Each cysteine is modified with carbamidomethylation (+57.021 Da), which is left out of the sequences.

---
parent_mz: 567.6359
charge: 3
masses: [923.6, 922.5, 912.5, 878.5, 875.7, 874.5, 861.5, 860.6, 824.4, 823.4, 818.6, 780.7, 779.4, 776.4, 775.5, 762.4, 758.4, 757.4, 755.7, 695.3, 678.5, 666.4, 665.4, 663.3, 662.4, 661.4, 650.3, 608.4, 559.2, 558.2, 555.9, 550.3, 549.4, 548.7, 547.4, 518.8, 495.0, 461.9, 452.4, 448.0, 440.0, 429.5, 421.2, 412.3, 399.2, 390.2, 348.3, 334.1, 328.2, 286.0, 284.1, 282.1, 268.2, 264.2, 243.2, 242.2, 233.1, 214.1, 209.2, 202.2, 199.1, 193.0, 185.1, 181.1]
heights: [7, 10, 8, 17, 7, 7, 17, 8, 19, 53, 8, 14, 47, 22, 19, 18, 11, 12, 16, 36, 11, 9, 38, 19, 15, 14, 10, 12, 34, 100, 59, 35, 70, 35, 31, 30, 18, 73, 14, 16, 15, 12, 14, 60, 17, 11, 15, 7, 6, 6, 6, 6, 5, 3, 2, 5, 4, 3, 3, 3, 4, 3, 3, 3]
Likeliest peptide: AHLMEIQVNGGTVAEK(+4), probability 0.90
Theoretical neutral mass: 1699.8865 Da | Mass error: -0.4 ppm | Intensity explained: 41% | Protein: Large ribosomal subunit protein uL3 (RPL3, P39023) | Position in protein: 178-193 | Stretches of unproven order: A1-H2, L3-I6, G11-K16
Peak assignments: [(181.1, "a2"), (209.2, "b2"), (334.1, "y3-NH3"), (348.3, "b6 2+"), (390.2, "y8 2+"), (412.3, "b7 2+"), (440.0, "y9 2+"), (461.9, "b8 2+"), (518.8, "b9 2+"), (547.4, "b10 2+"), (608.4, "y6"), (665.4, "y7"), (666.4, "y7 isotope"), (695.3, "b6"), (779.4, "y8"), (823.4, "b7"), (824.4, "b7 isotope"), (878.5, "y9"), (922.5, "b8"), (923.6, "b8 isotope")]

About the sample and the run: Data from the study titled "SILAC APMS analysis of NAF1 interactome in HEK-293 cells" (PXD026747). The analysed material came from Homo sapiens. Sample details: strain: Flp-In T-REx 293; material: cells; time: 3 h induction. Digestion protease: trypsin. These spectra were measured on LTQ Orbitrap Elite. Fragments were measured at unit resolution, so match them within 0.5 m/z.